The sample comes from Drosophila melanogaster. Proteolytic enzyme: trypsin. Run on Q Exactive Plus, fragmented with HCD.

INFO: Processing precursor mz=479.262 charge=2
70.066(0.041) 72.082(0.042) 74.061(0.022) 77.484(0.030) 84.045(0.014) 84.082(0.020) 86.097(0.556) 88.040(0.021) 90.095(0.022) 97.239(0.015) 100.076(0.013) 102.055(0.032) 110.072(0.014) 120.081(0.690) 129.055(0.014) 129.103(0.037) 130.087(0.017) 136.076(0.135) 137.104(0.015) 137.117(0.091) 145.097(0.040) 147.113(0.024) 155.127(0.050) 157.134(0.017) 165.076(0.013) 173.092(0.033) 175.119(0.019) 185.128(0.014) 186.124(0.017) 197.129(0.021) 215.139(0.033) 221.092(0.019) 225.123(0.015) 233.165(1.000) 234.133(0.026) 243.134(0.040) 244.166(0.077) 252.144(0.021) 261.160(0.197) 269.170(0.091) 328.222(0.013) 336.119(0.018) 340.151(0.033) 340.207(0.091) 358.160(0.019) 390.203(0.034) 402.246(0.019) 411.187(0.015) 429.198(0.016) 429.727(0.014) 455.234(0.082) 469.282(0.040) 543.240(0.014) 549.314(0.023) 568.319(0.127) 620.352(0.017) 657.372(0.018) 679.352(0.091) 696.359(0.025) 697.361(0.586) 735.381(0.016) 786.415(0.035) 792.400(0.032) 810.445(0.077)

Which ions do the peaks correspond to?
84.05 (Imm-E-H2O), 86.10 (Imm-L/I), 88.04 (Imm-D), 102.06 (Imm-E), 120.08 (Imm-F), 137.12 (y1-H2O+), 155.13 (y1+), 215.14 (int(IE-CO)), 225.12 (int(IE-H2O)), 233.17 (a2+), 243.13 (int(IE)), 252.14 (y2-NH3+), 261.16 (b2+), 269.17 (y2+), 340.15 (int(ELD-H2O)), 340.21 (y3+), 358.16 (int(ELD)), 390.20 (b3+), 429.20 (int(ELDA)), 455.23 (y4+), 568.32 (y5+), 679.35 (y6-H2O+), 697.36 (y6+), 810.45 (y7+)

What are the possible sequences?
FIELDANK[+8.0142]
Match probability: 99%
Not ruled out: -

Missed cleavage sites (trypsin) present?
Missed cleavages: none.